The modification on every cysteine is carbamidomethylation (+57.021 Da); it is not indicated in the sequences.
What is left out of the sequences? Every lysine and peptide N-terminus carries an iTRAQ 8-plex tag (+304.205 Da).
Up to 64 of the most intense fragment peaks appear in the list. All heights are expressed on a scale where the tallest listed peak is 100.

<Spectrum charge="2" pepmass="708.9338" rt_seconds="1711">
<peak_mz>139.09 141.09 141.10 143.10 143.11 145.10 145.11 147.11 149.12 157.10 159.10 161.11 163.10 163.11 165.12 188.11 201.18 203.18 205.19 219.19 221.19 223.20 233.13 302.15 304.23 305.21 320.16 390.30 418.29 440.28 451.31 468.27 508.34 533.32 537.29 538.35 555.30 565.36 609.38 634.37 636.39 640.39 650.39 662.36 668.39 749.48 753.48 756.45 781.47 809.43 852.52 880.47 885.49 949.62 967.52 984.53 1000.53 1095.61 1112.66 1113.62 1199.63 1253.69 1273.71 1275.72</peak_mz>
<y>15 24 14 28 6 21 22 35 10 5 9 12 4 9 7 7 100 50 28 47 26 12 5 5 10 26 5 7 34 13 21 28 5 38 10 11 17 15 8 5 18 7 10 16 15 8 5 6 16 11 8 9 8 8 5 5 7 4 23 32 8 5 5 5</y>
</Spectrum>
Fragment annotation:
y1: 451.31
y2: 508.34
y3: 565.36
y4: 636.39
y5: 749.48
b1: 468.27
b2: 555.30
b3: 668.39
b4: 781.47
b5: 852.52
b2-H2O: 537.29
b3-H2O: 650.39
a1: 440.28
a3: 640.39
a4: 753.48
cleaved tag: 305.21
Putative peptide: YSLLAGGK (99%)
Molecular formula: C51[13C]14H109N15[15N]2O17
Error: -4.7 ppm
Matched intensity: 22%
Species: Microcystis aeruginosa
Neutral mass: 1415.853 Da

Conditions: The sample under study is from Microcystis aeruginosa. Conditions of this sample: strain: FACHB-905; material: cells; medium: BG-11 with varied phosphorus; time: 7 days; mixed conditions: phosphorus 5.4 mg/L (2 replicates), 0.054 mg/L (3 replicates), 0 mg/L (3 replicates); fraction: SCX fraction 8. Proteins were subjected to digestion with trypsin. The measurements used Q Exactive HF as the mass spectrometer and HCD for fragmentation.